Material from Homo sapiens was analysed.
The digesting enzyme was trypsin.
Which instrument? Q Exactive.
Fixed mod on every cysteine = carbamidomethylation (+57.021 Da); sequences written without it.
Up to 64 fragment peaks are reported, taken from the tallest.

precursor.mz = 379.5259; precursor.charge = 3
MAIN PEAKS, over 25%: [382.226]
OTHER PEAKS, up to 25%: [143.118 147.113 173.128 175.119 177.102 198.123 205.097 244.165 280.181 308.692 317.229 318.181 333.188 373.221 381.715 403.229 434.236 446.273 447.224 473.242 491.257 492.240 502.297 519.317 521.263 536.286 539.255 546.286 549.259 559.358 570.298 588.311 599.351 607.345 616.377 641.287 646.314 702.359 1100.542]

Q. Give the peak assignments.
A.
b5	549.259
y1	175.119
y5	491.257
y5-H2O	473.242
y6-H2O	570.298
a5	521.263
b4	492.240
y4	434.236
b6	646.314
y6	588.311
y3	333.188
y8	702.359

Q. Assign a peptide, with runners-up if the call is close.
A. RMFGGPGTASR (0.99)